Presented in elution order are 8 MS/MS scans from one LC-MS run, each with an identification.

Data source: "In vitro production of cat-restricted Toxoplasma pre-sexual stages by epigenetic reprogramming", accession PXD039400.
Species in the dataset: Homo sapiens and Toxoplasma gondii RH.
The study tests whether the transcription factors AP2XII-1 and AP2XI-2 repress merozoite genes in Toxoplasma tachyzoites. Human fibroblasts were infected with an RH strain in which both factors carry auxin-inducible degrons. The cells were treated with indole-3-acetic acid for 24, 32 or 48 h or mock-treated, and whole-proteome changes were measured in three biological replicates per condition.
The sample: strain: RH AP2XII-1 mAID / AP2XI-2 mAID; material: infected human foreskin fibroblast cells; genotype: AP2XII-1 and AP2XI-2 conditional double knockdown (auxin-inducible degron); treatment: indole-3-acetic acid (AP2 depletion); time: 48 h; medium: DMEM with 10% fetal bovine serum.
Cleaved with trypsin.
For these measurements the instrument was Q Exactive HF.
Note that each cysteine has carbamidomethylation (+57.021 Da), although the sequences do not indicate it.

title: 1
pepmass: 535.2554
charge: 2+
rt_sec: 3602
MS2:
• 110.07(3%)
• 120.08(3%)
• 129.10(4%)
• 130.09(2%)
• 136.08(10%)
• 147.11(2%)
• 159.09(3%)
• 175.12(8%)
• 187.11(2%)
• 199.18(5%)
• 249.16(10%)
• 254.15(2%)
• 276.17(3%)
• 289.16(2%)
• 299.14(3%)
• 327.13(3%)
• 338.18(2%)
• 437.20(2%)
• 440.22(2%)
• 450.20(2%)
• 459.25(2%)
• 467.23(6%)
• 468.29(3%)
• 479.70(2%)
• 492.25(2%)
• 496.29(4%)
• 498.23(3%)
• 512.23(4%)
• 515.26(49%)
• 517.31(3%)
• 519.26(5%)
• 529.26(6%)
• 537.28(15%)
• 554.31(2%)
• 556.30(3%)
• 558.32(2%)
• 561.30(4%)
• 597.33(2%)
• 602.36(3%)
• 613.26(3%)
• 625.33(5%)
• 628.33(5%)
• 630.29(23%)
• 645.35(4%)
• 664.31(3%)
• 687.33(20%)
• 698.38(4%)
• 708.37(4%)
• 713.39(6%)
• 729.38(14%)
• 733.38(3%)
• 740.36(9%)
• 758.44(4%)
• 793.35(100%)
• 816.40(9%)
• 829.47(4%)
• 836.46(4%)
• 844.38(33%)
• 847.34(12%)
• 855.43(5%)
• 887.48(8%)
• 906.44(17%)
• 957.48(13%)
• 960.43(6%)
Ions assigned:
mz,ion
175.12,y1 +R
467.23,y3 +YE
630.29,y4 +Y
793.35,y5 +Y
906.44,y6 +I
440.22,b3 +YIY
450.20,y3-NH3
613.26,y4-NH3
249.16,a2
136.08,Imm-Y
Best candidate: YIYYYER (high)
Error: +4.3 ppm; Explained intensity: 36%; Cleavages seen: 5 of 6; Observed mass: 1068.496 Da; Stretches of unproven order: Y5-E6
Probably mixed in: REPLETEPDEQEEVHFR/4 at m/z 535.76, with b4 496.29, y4 558.32, b5 625.33, y6 816.40

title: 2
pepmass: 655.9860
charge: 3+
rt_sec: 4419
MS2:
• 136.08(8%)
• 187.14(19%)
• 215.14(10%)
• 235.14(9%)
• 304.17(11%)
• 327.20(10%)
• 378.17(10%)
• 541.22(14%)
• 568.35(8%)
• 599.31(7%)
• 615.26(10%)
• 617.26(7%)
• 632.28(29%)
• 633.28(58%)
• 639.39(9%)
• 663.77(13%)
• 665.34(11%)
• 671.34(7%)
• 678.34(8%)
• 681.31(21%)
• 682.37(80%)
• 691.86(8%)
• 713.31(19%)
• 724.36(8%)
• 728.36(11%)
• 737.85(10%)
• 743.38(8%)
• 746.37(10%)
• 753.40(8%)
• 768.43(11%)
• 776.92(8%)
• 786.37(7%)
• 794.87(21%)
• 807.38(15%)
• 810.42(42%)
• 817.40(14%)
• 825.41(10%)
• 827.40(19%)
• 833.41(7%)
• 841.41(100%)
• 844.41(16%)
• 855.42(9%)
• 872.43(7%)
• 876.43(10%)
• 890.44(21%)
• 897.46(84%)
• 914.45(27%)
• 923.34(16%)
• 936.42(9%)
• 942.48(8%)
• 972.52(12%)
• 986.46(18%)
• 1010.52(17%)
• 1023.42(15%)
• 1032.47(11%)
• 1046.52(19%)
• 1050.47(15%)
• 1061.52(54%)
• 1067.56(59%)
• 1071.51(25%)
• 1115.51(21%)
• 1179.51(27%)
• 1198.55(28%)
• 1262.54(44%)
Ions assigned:
mz,ion
678.34,y5
807.38,y6 +E
936.42,y7 +E
1050.47,y8 +N
1179.51,y9 +E
663.77,y10^2+ +M(ox)
713.31,y11^2+ +V
215.14,b2 +TL
872.43,y7-CH4SO
986.46,y8-CH4SO
1115.51,y9-CH4SO
1262.54,y10-CH4SO
681.31,y11-CH4SO^2+
187.14,a2
Best candidate: TLVNLVM(ox)ENEENNM(ox)RK (fairly high)
Error: +3.4 ppm; Explained intensity: 19%; Cleavages seen: 8 of 15; Observed mass: 1964.936 Da; Stretches of unproven order: T1-L2, V3-L5, N12-K16

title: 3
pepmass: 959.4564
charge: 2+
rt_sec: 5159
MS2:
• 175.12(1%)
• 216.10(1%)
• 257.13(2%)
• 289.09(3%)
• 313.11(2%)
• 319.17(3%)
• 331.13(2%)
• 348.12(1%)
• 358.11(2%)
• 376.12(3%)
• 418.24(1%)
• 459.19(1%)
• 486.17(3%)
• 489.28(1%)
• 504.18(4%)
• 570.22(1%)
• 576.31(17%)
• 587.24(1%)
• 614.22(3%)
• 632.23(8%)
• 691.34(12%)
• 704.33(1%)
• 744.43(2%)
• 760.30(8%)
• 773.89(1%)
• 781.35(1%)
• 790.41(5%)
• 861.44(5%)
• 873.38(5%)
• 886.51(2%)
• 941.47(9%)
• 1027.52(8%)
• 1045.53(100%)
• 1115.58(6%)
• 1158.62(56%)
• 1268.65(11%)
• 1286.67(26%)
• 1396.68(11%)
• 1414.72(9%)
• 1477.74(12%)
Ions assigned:
mz,ion
175.12,y1 +R
319.17,y3 +GS
418.24,y4 +V
489.28,y5 +A
576.31,y6 +S
691.34,y7 +D
790.41,y8 +V
861.44,y9 +A
1045.53,y11 +SP
1158.62,y12 +L
1286.67,y13 +Q
1414.72,y14 +Q
289.09,b2 +(ac)-MD
376.12,b3 +S
504.18,b4 +Q
632.23,b5 +Q
760.30,b6 +Q
873.38,b7 +L
941.47,y10-NH3
1027.52,y11-H2O
1268.65,y13-H2O
358.11,b3-H2O
486.17,b4-H2O
614.22,b5-H2O
348.12,a3
216.10,int. SQ
257.13,int. QQ
313.11,int. DSQ-H2O
331.13,int. DSQ
459.19,int. DSQQ
Best candidate: (ac)-MDSQQQLSPAVDSAVGSR (high)
Error: +4.4 ppm; Explained intensity: 89%; Cleavages seen: 14 of 17; Observed mass: 1916.898 Da; Stretches of unproven order: M1-D2, S8-P9, G16-S17

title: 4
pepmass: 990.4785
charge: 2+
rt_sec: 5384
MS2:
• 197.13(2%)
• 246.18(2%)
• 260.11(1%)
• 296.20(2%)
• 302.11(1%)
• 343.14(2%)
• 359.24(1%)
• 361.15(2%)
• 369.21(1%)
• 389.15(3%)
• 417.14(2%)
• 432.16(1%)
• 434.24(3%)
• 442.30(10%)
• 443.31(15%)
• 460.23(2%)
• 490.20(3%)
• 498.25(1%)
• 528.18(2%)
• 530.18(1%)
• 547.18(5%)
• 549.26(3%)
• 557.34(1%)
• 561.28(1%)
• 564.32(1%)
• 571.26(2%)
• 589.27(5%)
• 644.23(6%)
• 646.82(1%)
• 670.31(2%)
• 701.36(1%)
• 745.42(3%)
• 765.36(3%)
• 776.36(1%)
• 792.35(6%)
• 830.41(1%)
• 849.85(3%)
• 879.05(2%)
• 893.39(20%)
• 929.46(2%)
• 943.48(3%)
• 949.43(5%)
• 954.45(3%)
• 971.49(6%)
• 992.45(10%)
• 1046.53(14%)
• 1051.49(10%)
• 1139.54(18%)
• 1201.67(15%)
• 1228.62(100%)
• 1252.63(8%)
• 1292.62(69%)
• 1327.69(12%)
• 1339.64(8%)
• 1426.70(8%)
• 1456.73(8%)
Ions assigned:
mz,ion
359.24,y3 +ALR
765.36,y7
1292.62,y12
646.82,y12^2+
361.15,b3 +VTC
460.23,b4 +V
589.27,b5 +E
701.36,y7-CH4SO
830.41,y8-CH4SO
1228.62,y12-CH4SO
1327.69,y13-CH4SO
1456.73,y14-CH4SO
343.14,b3-H2O
571.26,b5-H2O
561.28,a5
389.15,int. CVE
490.20,int. TCVE
Best candidate: VTCVEVPTTVESM(ox)GDALR (fairly high)
Error: +4.3 ppm; Explained intensity: 51%; Cleavages seen: 6 of 17; Observed mass: 1978.942 Da; Stretches of unproven order: V1-C3, P7-E11, S12-D15, A16-R18
Probably mixed in: ATYGCSSLFVTGADDGTTR/2 at m/z 989.95, with y4 434.24, y5 549.26, y8 792.35, y11 1139.54, y12 1252.63, y14 1426.70

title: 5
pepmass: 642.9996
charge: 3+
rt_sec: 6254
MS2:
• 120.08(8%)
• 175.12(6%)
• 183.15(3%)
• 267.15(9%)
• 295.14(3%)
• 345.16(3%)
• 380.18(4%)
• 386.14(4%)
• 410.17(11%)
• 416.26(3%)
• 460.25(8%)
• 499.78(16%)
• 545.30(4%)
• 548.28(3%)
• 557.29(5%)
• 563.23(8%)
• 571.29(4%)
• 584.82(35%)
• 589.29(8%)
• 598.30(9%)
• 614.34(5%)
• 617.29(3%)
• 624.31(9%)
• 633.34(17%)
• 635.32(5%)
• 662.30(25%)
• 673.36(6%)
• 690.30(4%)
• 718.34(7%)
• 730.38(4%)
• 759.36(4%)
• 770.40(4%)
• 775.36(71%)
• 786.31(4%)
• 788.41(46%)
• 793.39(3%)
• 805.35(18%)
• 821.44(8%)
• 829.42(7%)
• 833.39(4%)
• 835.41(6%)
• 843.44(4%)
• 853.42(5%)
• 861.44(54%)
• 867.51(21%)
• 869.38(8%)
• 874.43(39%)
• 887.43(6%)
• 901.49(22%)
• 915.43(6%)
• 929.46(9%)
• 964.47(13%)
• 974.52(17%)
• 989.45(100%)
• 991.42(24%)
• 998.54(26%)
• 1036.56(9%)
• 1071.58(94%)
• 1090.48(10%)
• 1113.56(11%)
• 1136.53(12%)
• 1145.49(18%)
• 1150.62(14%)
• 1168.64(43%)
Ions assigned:
mz,ion
175.12,y1 +R
416.26,y4 +AVA
545.30,y5 +E
673.36,y6 +Q
861.44,y8 +ST
974.52,y9 +I
1071.58,y10 +P
1168.64,y11 +P
584.82,y11^2+
633.34,y12^2+ +P
563.23,b5
662.30,b6 +V
759.36,b7 +P
1150.62,y11-H2O
598.30,b6-CH4SO
345.16,int. CLA
Best candidate: AM(ox)CLAVPPPISTQEAVAR (high)
Error: +3.5 ppm; Explained intensity: 35%; Cleavages seen: 10 of 17; Observed mass: 1925.977 Da; Stretches of unproven order: A1-A5, S11-T12, A15-A17
Probably mixed in: FFDVGEEGLDR/2 at m/z 642.30, with b2 295.14, b3 410.17, y4 460.25, y5 589.29, y6 718.34, y7 775.36, y8 874.43, y9 989.45, y10 1136.53

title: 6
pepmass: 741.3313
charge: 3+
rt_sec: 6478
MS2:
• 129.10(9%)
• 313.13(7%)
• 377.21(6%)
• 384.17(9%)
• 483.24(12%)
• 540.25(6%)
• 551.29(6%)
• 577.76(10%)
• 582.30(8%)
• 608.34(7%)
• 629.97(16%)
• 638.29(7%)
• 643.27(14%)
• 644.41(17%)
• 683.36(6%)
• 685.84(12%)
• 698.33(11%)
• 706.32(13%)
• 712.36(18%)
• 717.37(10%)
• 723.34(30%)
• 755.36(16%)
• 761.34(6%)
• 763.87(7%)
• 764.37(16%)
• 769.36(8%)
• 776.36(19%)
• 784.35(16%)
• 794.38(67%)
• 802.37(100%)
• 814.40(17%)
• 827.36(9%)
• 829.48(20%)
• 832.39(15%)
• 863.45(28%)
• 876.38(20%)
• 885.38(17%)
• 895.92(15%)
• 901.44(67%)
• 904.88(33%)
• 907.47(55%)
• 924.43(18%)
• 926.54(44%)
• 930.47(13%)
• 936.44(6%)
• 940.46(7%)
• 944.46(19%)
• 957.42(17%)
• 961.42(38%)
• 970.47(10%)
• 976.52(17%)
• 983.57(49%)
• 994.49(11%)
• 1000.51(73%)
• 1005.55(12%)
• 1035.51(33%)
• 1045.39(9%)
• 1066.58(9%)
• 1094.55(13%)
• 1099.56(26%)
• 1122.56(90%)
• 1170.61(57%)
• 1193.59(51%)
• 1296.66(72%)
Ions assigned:
mz,ion
540.25,y4
885.38,y7 +TED
1045.39,y8 +C
904.88,y14^2+
961.42,y15^2+ +L
901.44,b8
784.35,b13^2+
129.10,y1-H2O
Best candidate: GDKLTDRDYLCTEDFMDK (fairly high)
Error: +2.4 ppm; Explained intensity: 13%; Cleavages seen: 7 of 17; Observed mass: 2220.972 Da; Stretches of unproven order: G1-K3, T5-D8, Y9-L10, T12-E13, F15-K18

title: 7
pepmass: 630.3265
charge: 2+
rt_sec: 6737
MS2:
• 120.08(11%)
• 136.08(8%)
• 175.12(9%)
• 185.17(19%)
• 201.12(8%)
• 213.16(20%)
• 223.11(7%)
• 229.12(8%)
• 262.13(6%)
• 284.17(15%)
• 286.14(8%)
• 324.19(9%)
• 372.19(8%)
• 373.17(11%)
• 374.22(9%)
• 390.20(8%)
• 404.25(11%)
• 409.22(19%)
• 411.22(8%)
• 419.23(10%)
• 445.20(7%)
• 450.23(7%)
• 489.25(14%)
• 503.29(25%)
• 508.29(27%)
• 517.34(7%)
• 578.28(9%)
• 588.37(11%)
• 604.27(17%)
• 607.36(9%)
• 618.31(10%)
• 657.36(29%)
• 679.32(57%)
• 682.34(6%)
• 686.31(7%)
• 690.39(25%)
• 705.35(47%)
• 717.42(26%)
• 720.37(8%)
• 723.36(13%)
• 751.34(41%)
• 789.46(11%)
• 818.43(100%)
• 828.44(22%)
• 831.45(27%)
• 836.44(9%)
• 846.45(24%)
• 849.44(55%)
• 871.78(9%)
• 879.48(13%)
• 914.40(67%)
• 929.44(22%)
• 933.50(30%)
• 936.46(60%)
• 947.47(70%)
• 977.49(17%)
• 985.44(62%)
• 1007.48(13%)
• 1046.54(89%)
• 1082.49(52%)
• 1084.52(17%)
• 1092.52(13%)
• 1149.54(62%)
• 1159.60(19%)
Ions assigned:
mz,ion
284.17,y2 +HK
578.28,y4 +YM
679.32,y5 +T
849.44,y7 +GI
936.46,y8 +S
324.19,b3 +(pyro)-QVL
450.23,b5-H2O
136.08,Imm-Y
Best candidate: (pyro)-QVLSGITYMHK (high)
Error: +0.4 ppm; Explained intensity: 15%; Cleavages seen: 5 of 10; Observed mass: 1258.638 Da; Stretches of unproven order: Q1-L3, G5-I6, Y8-M9, H10-K11

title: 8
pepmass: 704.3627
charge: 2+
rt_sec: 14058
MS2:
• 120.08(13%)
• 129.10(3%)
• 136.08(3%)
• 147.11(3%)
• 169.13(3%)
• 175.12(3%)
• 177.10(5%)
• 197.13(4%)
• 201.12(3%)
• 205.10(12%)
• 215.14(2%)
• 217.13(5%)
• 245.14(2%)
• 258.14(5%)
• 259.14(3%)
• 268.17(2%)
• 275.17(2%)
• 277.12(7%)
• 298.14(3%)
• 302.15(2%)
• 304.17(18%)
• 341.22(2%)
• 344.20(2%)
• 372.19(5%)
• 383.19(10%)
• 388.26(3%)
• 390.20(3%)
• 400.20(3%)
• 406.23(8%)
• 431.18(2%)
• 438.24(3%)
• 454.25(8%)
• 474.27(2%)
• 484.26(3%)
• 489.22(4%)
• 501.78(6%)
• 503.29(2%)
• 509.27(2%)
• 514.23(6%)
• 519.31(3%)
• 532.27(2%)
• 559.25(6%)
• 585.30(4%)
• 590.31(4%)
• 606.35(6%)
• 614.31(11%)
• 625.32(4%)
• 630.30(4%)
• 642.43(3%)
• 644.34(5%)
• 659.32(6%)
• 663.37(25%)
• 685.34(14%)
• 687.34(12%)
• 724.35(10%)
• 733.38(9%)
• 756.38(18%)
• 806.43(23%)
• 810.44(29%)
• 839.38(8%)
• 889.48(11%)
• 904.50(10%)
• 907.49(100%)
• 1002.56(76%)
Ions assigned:
mz,ion
147.11,y1 +K
406.23,y4 +TSA
519.31,y5 +I
606.35,y6 +S
663.37,y7 +G
810.44,y8 +F
907.49,y9 +P
454.25,y9^2+
372.19,b3 +(pyro)-QLF
129.10,y1-H2O
201.12,y2-NH3
889.48,y9-H2O
197.13,a2
344.20,a3
258.14,int. GSI
302.15,int. PFG
120.08,Imm-F
Best candidate: (pyro)-QLFEPFGSITSAK (high)
Error: +1.9 ppm; Explained intensity: 39%; Cleavages seen: 8 of 12; Observed mass: 1406.711 Da; Stretches of unproven order: Q1-F3, T10-A12